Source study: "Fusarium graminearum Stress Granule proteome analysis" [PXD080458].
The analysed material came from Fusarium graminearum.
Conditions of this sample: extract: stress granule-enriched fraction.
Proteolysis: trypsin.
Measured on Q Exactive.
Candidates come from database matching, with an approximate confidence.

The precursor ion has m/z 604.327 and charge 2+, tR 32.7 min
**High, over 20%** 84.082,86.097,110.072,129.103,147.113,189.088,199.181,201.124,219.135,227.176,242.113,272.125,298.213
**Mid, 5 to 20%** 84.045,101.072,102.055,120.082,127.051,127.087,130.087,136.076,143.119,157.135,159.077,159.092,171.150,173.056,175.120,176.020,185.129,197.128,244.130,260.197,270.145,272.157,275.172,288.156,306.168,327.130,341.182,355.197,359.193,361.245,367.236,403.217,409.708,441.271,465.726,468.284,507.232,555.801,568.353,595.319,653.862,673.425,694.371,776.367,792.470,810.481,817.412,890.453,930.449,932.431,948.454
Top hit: PNDAHAAVATLK 0.99
Modifications: none
Elemental formula: C52H86N16O17
Protein's organism: Gibberella zeae
Observed mass: 1206.639 Da
Specificity: one end was not made by the enzyme
Residues whose order the peaks leave open: N2-D3, A6-V8
Fragment matches: y1 (147.113); y2 (260.197); y3 (361.245); y7 (673.425); y8 (810.481); y9(2+) (441.271); y11(2+) (555.801); b3 (327.130); b8 (776.367); b10 (948.454); y1-18 (129.103); y1-17 (130.087); y8-18 (792.470); b10-18 (930.449); b10-18(2+) (465.726); precursor-18(2+) (595.319); K-17 immonium (84.082); L/I immonium (86.097); H immonium (110.072)